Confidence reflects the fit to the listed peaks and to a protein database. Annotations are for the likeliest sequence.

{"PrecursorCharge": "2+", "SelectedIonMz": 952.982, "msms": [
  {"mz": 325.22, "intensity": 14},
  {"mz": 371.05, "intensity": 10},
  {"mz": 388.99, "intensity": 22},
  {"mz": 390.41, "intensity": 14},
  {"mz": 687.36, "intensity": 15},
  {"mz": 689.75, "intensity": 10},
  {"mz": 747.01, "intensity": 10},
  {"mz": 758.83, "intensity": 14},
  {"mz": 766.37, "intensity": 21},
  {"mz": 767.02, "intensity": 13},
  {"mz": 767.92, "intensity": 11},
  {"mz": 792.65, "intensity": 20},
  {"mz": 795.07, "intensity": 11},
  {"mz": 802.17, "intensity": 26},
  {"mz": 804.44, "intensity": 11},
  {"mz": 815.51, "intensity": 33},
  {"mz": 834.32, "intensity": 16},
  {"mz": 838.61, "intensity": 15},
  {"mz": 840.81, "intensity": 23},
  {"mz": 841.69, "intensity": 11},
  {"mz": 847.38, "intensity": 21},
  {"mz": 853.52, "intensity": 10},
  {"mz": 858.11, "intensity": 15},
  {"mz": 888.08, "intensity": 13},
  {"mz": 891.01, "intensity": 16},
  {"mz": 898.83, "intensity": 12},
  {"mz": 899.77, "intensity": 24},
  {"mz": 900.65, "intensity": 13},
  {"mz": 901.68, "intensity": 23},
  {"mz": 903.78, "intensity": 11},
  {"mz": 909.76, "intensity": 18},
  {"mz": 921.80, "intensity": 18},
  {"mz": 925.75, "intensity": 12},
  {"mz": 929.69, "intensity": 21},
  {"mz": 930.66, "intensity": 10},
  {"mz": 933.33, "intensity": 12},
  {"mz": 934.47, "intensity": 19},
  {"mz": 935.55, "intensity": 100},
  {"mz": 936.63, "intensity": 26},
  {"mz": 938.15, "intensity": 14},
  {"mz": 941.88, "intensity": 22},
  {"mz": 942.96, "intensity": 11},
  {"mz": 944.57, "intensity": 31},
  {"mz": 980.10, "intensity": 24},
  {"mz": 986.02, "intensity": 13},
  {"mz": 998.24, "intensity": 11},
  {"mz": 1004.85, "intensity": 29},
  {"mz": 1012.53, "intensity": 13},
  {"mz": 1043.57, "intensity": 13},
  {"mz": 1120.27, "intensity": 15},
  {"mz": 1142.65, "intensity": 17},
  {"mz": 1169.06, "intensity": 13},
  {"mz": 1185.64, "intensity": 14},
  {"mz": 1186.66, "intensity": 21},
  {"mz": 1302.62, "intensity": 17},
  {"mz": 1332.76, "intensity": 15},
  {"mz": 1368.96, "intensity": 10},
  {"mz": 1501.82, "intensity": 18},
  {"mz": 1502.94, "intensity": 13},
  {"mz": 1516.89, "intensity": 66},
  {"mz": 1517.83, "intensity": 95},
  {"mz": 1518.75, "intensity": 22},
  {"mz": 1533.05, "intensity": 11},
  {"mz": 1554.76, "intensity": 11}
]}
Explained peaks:
y15(2+) 815.51
y8 898.83
y11 1185.64
y12 1332.76
y14 1516.89
b14 1517.83
b14+i 1518.75
Peptide call: M(ox)QLPSFGDDLVNALNVR
Confidence: 90%
Other possibilities: nothing close
Mods: oxidation on M1 | Chemical formula: C82H133N23O27S | Backbone bonds with an ion: 6 of 16 | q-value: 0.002 | Species: Ceratopteris richardii

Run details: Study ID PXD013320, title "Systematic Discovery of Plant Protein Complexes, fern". This sample is of Ceratopteris richardii origin. Sample details: run type: fraction series; material: frond extract; extract: native extract, size exclusion chromatography. Cleavage enzyme: trypsin. Tandem mass spectra were obtained on Orbitrap Fusion. Expect fragment mass errors of up to 0.5 m/z.